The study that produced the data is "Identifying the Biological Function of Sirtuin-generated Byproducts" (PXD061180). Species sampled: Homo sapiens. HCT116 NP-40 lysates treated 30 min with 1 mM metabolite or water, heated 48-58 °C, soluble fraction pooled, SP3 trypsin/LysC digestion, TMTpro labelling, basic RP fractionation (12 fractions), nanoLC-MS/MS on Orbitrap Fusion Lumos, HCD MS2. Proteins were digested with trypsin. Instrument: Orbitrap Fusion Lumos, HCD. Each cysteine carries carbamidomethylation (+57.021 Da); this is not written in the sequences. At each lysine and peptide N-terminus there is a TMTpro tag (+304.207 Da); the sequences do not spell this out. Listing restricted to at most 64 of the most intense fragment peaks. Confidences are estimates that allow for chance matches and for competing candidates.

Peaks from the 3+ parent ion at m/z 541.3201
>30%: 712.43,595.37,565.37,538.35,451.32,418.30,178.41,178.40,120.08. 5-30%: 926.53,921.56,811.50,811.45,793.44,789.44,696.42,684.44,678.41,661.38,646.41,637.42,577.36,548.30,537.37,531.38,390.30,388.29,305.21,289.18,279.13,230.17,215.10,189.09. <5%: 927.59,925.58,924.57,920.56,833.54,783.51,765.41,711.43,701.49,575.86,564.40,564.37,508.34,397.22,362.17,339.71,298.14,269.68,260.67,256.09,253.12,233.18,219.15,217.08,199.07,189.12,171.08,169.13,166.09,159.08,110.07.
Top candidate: LFFVDTGSK - confident
PTMs: only the fixed ones
Theoretical neutral mass: 1620.9372 Da
Matched intensity: 70%
Backbone bonds with an ion: 8 of 8
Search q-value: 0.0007
From protein: Ribosome biogenesis protein NOP53 (NOP53, Q9NZM5)
Species: Homo sapiens
Observed mass: 1620.938 Da
Annotation:
120.08  immonium F
159.08  internal TG
189.09  internal DT-CO
199.07  internal DT-H2O
215.10  internal VD
217.08  internal DT
260.67  y2-H2O^2
269.68  y2^2
289.18  y3-H2O^2
305.21  cleaved tag
339.71  y4-H2O^2
362.17  internal FVD
390.30  a1
397.22  y5-H2O^2
418.30  b1
451.32  y1
537.37  a2
538.35  y2
565.37  b2
577.36  y3-H2O
595.37  y3
678.41  y4-H2O
684.44  a3
696.42  y4
712.43  b3
783.51  a4
793.44  y5-H2O
811.45  y5
811.50  b4
926.53  b5